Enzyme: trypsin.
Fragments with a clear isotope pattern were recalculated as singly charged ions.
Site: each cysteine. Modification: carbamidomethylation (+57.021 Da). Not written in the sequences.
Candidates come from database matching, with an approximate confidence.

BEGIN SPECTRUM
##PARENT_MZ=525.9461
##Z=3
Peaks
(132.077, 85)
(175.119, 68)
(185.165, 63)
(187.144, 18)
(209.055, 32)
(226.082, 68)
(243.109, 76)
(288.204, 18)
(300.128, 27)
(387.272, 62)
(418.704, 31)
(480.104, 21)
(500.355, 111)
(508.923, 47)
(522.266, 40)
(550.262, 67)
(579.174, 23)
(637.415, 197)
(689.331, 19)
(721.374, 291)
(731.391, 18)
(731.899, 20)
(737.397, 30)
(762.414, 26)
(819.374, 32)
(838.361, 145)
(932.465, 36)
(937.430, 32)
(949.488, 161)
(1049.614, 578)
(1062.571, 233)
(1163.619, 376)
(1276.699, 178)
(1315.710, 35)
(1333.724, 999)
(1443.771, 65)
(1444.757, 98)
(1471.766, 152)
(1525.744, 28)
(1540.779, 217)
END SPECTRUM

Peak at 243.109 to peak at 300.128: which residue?
The peaks are 57.019 apart, matching glycine (G) with residue mass 57.021.

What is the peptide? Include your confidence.
1) NQGLTLLDNRFER, confident, 99%

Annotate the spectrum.
y11 (1333.724), y9 (1163.619), y5 (721.374), y8 (1062.571), y10 (1276.699), y7 (949.488), y12-NH3 (1444.757), b2 (243.109), y1 (175.119), b2-NH3 (226.082), y12-H2O (1443.771), y7-NH3 (932.465), y11-H2O (1315.710), y6-NH3 (819.374), y6++ (418.704), b3 (300.128), y12++ iso1 (731.899), y12++ (731.391)

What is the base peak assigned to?
It is y11 at m/z 1333.724: the last 11 residues (GLTLLDNRFER), charge 1+.

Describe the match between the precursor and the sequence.
Against the calculated m/z of 525.9461, the error is 0.0 ppm.

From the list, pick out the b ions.
b2 and b3.

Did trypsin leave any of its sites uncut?
1, C-terminal to R10.